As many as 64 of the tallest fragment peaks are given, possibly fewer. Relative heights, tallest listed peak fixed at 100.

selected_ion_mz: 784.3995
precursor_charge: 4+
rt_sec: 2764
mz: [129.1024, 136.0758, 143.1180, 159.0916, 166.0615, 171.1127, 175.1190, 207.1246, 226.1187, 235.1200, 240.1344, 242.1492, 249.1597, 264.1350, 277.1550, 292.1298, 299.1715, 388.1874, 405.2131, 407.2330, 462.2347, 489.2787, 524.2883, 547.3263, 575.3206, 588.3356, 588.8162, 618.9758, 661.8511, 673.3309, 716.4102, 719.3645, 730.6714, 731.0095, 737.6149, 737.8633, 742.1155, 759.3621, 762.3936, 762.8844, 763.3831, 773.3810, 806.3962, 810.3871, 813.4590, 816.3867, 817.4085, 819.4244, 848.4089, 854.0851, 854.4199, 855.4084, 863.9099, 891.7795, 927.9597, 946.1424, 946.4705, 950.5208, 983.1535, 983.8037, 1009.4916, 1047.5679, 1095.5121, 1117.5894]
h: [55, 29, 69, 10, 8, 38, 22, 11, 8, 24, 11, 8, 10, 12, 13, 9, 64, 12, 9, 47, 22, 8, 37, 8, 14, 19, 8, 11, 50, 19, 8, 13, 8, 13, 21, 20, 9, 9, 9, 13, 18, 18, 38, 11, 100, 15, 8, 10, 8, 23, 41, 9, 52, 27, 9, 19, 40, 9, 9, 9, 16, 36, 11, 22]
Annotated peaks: y(1) 175.1190 | y(4) 489.2787 | y(6) 716.4102 | y(7) 813.4590 | y(7)++ 407.2330 | y(8) 950.5208 | y(9) 1047.5679 | y(9)++ 524.2883 | y(12)++ 661.8511 | y(13)++ 719.3645 | y(14)++ 762.8844 | y(15)++ 806.3962 | y(16)++ 863.9099 | y(17)++ 927.9597 | y(17)+++ 618.9758 | y(18)++ 1009.4916 | y(18)+++ 673.3309 | y(20)++ 1095.5121 | y(20)+++ 730.6714 | y(21)+++ 773.3810 | y(22)+++ 816.3867 | y(23)+++ 854.0851 | y(24)+++ 891.7795 | y(25)+++ 946.1424 | b(2) 171.1127 | b(3) 299.1715 | b(4) 462.2347 | b(5) 575.3206 | b(10) 1117.5894 | b(13)++ 762.3936 | a(2) 143.1180 | a(5) 547.3263 | int. PH-CO 207.1246 | int. PQ 226.1187 | int. PH 235.1200 | int. LQ 242.1492 | int. YL-CO 249.1597 | int. QY-CO 264.1350 | int. YL 277.1550 | int. QY 292.1298 | int. LQY 405.2131 | immonium Y 136.0758 | y(20)+++ isotope 731.0095 | y(14)++ isotope 763.3831 | y(23)+++ isotope 854.4199 | y(25)+++ isotope 946.4705
Leading candidate: GLQYLLEKGDYKDSSDFGAPHPQVQSVR, probability 99%
Error: +7.0 ppm; Matched intensity: 82%; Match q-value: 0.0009; Precursor neutral mass: 3133.569 Da; Order taken from the database: G1-L2, G9-D10, F17-A19, Q23-V24, Q25-V27

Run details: Sample organism: Homo sapiens. Conditions of this sample: material: lens fiber cells; extract: urea-insoluble fraction; lens region: outer nucleus. Proteins were proteolysed with trypsin. Fragmentation: HCD; instrument: Q Exactive.